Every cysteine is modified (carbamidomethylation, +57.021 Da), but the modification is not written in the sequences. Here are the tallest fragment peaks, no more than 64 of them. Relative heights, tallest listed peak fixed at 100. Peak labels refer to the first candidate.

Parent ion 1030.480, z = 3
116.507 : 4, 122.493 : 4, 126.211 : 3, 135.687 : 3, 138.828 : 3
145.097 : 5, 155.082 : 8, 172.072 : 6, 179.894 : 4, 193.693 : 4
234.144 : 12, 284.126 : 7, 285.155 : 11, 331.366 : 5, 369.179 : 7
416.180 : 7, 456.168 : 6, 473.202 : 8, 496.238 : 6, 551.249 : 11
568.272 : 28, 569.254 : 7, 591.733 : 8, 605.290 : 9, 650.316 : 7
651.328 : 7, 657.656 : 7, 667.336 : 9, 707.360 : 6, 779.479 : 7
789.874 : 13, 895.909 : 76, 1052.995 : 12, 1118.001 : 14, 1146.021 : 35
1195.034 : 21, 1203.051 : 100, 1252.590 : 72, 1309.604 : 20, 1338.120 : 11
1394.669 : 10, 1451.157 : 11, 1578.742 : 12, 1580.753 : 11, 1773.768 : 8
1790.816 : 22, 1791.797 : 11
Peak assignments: a(2) 145.10 | b(2)-H2O 155.08 | NG internal 172.07 | y(2) 234.14 | b(3)-H2O 284.13 | NGL internal 285.16 | b(4) 416.18 | b(5)-NH3 456.17 | b(5) 473.20 | b(6)-H2O 568.27 | b(6)-NH3 569.25 | y(5) 605.29 | b(7)-H2O 667.34 | y(14)^2 789.87 | y(16)^2 895.91 | y(19)^2 1053.00 | y(21)^2 1146.02 | y(22)^2 1203.05 | y(23)^2 1252.59 | y(26)^2 1394.67 | y(14) 1578.74 | y(16)-NH3 1773.77 | y(16) 1790.82
Match: ATENGLVNGENSIPN(deam)GTRSENESLNQESK
Estimated confidence: 90%
Modifications: deamidation on N15 | Chemical formula: C123H201N39O54 | Calculated monoisotopic mass: 3088.4181 Da | Protein's organism: Homo sapiens

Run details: The analysed material came from Homo sapiens. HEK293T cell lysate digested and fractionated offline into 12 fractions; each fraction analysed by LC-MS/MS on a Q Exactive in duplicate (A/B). Conditions of this sample: strain: HEK293T; material: cells; method: Q Exactive, data-dependent MS/MS. Protease: trypsin. The peptide ions were fragmented by HCD.